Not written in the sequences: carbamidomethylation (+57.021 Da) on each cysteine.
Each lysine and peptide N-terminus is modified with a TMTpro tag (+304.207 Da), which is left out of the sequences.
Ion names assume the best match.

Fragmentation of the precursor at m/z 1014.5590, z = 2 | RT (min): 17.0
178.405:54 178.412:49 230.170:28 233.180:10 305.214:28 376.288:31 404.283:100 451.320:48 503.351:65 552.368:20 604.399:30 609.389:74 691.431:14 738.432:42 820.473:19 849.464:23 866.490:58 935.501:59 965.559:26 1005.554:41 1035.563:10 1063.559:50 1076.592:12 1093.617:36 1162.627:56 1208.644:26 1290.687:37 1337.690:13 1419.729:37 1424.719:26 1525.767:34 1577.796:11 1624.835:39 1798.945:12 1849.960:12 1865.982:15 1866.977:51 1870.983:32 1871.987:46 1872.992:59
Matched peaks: tag ion = 305.214 | a1 = 376.288 | b1 = 404.283 | y1 = 451.320 | b2 = 503.351 | y2 = 552.368 | b3 = 604.399 | y3 = 609.389 | b4 = 691.431 | y4 = 738.432 | b5 = 820.473 | y5-NH3 = 849.464 | y5 = 866.490 | b6 = 935.501 | y6 = 965.559 | precursor-H2O++ = 1005.554 | a7 = 1035.563 | b7 = 1063.559 | y7-NH3 = 1076.592 | y7 = 1093.617 | b8 = 1162.627 | y8 = 1208.644 | b9 = 1290.687 | y9 = 1337.690 | b10 = 1419.729 | y10 = 1424.719 | y11 = 1525.767 | b12 = 1577.796 | y12 = 1624.835
Top hit: VVTSEDQVQEGTK
Estimated confidence: very high, 99%
Monoisotopic mass: 2027.1032 Da | Error: +0.1 ppm | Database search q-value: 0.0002 | Residues the ladder does not order: none

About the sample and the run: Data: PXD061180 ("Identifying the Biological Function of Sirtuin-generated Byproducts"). The sample comes from Homo sapiens. Sample conditions: strain: HCT116; material: cell lysate; extract: soluble fraction after 48-58 °C heat gradient; multiplexed treatments: water control, O-acetyl-ADP-ribose, ADP-ribose, nicotinamide, NAD, AMP (1 mM each). The peptides result from digestion with trypsin. MS/MS on Orbitrap Fusion Lumos, fragmentation by HCD.